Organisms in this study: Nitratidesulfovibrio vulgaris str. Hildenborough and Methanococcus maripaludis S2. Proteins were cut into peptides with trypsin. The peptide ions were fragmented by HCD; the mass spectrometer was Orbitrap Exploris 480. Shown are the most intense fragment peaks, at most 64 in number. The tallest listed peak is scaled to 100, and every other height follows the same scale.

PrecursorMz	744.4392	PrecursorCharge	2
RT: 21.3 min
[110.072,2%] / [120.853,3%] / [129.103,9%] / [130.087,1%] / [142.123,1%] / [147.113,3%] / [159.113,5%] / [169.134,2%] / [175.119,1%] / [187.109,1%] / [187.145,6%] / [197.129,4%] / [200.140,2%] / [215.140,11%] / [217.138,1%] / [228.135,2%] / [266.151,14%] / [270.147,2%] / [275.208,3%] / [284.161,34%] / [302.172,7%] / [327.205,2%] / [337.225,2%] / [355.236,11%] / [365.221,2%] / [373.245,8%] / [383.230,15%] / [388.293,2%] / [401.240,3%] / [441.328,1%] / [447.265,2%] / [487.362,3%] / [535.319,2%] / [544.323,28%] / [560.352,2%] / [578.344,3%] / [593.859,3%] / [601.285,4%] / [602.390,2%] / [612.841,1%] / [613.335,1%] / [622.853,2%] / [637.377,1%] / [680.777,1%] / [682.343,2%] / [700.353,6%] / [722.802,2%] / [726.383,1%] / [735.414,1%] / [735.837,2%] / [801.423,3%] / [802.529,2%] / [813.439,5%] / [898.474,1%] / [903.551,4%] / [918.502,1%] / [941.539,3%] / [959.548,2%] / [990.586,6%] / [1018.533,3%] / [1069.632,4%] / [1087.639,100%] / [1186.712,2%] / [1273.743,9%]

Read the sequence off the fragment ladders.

The 2+ precursor at m/z 744.4392 corresponds to a neutral mass of 1486.864 Da.

For the y series, read from the C-terminus and start from water plus a proton (19.018):
y1 147.113: +128.095 = K
y2 275.208: +128.095 = K
y3 388.293: +113.085 = L/I
y4 487.362: +99.069 = V
y5 602.390: +115.028 = D
y? 903.551: +301.161 = a gap, left open
y? 990.586: +87.035 = S
y? 1087.639: +97.053 = P
y? 1186.712: +99.073 = V
y? 1273.743: +87.031 = S
End of the y ladder to MH+: 214.13 = a gap that could be L/I + T

b ladder as read from the N-terminus, with a proton (1.007) as the base:
b2 215.140: +214.133 = a gap that could be L/I + T
b3 302.172: +87.032 = S
b4 401.240: +99.068 = V

Combined: [214.133]SVPS[301.161]DVLKK. These steps give only the mass of each gap. Each L may be isoleucine.

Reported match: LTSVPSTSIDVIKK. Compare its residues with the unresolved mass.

Gap 214.133 -> LT (214.132)
Gap 301.161 -> TSI (301.164)
Peptide mass: 1486.861 Da (calculated).

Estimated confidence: very high, 99%
Peaks accounted for: 129.103 is y1-H2O, 130.087 is y1-NH3, 147.113 is y1, 159.113 is SV-CO internal, 187.109 is SV internal, 187.145 is a2, 197.129 is b2-H2O, 215.140 is b2, 275.208 is y2, 284.161 is b3-H2O, 302.172 is b3, 373.245 is a4, 383.230 is b4-H2O, 388.293 is y3, 401.240 is b4, 487.362 is y4, 535.319 is y10-H2O++, 544.323 is y10++, 593.859 is y11++, 601.285 is PSTSID internal, 602.390 is y5, 637.377 is y12++, 903.551 is y8, 990.586 is y9, 1069.632 is y10-H2O, 1087.639 is y10, 1186.712 is y11, 1273.743 is y12